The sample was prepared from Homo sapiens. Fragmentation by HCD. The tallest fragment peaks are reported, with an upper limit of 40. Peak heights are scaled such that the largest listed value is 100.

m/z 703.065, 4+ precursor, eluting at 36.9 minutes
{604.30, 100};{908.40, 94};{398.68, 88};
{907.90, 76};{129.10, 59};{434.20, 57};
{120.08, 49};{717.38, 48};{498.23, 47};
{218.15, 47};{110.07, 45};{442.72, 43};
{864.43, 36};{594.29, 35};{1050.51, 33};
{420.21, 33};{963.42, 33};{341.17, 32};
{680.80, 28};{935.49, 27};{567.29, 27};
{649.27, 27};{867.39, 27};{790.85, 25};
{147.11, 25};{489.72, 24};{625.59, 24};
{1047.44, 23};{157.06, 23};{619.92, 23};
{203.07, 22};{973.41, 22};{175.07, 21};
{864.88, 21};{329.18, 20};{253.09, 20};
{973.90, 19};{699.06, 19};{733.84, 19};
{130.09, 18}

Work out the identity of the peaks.
147.11  y1
218.15  y2
604.30  y6
717.38  y7
935.49  y9
1050.51  y10
594.29  y11(2+)
790.85  y14(2+)
907.90  y16(2+)
203.07  b2
567.29  b5
341.17  b6(2+)
398.68  b7(2+)
867.39  b8
434.20  b8(2+)
498.23  b9(2+)
625.59  b16(3+)
973.41  b17(2+)
649.27  b17(3+)
129.10  y1-H2O
130.09  y1-NH3
329.18  y3-H2O
963.42  y17-NH3(2+)
489.72  b9-NH3(2+)
175.07  a2
253.09  internal DH
110.07  imm. H
120.08  imm. F
908.40  y16(2+) iso1

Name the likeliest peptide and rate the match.
SDKVHNDAQSFDYDHDAFLGAEEAK - confident, 99%